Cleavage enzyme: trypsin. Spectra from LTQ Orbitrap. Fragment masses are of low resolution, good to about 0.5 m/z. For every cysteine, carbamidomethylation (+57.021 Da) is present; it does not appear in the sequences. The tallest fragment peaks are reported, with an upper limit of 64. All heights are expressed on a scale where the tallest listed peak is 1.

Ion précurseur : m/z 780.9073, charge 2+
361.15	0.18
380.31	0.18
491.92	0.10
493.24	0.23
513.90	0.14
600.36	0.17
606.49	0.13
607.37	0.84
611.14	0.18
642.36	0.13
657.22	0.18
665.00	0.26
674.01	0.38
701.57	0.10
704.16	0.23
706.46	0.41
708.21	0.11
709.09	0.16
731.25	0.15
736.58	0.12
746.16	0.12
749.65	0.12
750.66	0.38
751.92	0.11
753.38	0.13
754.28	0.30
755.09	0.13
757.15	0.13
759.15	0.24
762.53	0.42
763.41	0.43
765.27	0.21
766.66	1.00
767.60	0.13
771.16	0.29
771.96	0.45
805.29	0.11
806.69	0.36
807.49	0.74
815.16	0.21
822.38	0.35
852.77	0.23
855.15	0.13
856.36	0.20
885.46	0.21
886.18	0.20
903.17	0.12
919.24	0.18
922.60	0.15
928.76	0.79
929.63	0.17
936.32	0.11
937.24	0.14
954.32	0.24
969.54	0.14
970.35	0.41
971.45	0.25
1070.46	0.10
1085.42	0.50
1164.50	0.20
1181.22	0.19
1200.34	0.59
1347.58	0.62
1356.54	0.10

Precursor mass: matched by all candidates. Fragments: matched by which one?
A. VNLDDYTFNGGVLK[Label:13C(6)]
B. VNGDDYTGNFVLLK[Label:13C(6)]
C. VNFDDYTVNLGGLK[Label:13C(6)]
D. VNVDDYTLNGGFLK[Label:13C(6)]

Answer: C
b and y ions that find a matching peak: 3 for A, 6 for B, 17 for C and 7 for D.

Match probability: 99%
Fragment assignments: b3 = 361.15 | y4 = 380.31 | y5 = 493.24 | y6 = 607.37 | y7 = 706.46 | y13²⁺ = 731.25 | b6 = 754.28 | b6 13C = 755.09 | precursor-H2O²⁺ = 771.96 | y8 = 807.49 | b7 = 855.15 | b8-H2O = 936.32 | b8-NH3 = 937.24 | b8 = 954.32 | y9 = 970.35 | y9 13C = 971.45 | y10 = 1085.42 | b10-NH3 = 1164.50 | y11 = 1200.34 | y12 = 1347.58